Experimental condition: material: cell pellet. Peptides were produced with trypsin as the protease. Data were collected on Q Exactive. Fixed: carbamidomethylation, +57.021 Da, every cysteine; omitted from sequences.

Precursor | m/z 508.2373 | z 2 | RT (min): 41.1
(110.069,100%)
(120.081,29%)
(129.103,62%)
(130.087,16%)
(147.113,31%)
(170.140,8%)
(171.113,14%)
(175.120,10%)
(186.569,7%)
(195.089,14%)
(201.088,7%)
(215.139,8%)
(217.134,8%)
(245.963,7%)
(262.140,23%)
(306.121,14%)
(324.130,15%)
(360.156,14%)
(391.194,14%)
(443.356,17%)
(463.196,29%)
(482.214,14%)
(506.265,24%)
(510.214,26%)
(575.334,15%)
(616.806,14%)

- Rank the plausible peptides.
  HGEWPFDK
Conf.: 99%

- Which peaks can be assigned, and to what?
  110.069 imm(H)
129.103 y1-H2O
147.113 y1
120.081 imm(F)
510.214 b4
506.265 y4
262.140 y2
130.087 y1-NH3
324.130 b3
306.121 b3-H2O
391.194 y3-H2O
360.156 PFD internal
195.089 b2
482.214 a4

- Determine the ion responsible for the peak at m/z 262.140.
  Peak m/z 262.140 -> y2: the last 2 residues (DK), charge 1+.

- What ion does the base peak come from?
  The ion imm(H) gives the peak at m/z 110.069; it corresponds to the immonium ion of histidine.